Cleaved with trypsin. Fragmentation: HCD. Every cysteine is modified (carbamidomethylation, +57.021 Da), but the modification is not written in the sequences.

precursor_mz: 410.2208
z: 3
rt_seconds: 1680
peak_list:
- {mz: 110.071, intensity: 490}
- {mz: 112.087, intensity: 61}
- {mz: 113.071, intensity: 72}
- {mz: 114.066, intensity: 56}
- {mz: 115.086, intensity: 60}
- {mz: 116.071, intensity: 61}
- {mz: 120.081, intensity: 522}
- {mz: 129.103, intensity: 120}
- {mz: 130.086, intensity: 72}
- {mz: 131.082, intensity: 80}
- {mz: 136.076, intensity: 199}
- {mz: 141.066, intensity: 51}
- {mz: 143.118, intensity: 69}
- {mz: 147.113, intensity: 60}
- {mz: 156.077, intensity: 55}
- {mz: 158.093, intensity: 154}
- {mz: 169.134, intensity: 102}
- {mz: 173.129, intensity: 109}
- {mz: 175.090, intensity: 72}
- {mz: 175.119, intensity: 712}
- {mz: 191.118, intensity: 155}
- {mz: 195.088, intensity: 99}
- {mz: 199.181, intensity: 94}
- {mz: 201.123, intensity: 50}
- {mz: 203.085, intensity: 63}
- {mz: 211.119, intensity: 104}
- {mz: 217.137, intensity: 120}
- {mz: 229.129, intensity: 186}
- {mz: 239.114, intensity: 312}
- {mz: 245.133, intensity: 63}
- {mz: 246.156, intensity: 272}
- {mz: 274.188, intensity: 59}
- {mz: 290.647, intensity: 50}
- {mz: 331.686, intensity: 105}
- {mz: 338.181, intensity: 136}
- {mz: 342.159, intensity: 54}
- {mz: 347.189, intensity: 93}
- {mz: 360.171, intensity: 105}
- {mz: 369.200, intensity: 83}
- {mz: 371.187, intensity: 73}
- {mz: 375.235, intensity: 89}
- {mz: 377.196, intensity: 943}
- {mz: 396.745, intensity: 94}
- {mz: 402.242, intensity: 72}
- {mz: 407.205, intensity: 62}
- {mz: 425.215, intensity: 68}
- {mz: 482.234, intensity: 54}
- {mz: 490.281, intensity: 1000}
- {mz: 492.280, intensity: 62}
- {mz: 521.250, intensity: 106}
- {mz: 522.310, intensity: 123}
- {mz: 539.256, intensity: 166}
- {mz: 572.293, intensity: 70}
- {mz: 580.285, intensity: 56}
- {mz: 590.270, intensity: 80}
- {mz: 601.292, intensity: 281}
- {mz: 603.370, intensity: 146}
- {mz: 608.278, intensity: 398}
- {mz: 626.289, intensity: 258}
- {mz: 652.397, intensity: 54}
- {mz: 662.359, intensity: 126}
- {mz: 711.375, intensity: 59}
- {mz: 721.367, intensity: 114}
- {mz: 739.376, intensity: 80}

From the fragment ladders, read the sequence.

Precursor at m/z 410.2208 and 3+, hence neutral mass 1227.641 Da.

From a start of water plus a proton (19.018), the y ions read from the C-terminal end:
y1 175.119: +156.101 = R
y2 246.156: +71.037 = A
y3 377.196: +131.040 = M
y4 490.281: +113.085 = L/I
y5 603.370: +113.089 = L/I
Last y ion to whole peptide (MH+): 625.28 = a gap, left open

b series | from N-terminus | start H+ (1.007):
b2 239.114: +238.107 = maybe H + T; order not shown
b3 338.181: +99.067 = V
b4 425.215: +87.034 = S
b5 482.234: +57.019 = G
b6 539.256: +57.022 = G
b7 626.289: +87.033 = S
b8 739.376: +113.087 = L/I

So far the sequence reads [238.107 Da]VSGGSLLMAR, with masses in place of the unread parts. L is written for L/I.

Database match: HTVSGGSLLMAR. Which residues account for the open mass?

The gap of 238.107 is HT, calculated 238.107.
Peptide mass: 1227.639 Da (calculated).

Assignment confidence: near certain, 99%
Assignments: y1 at 175.119, y2 at 246.156, y3 at 377.196, y4 at 490.281, y5 at 603.370, b2 at 239.114, b3 at 338.181, b4 at 425.215, b5 at 482.234, b6 at 539.256, b7 at 626.289, b8 at 739.376, y1-NH3 at 158.093, y2-NH3 at 229.129, y3-NH3 at 360.171, b4-H2O at 407.205, b6-H2O at 521.250, b7-H2O at 608.278, b8-H2O at 721.367, a2 at 211.119, a8 at 711.375, internal TV-CO at 173.129, internal MA-CO at 175.090, internal TV at 201.123, internal MA at 203.085, internal LM-CO at 217.137, internal LM at 245.133, imm H at 110.071, imm R-NH3 at 112.087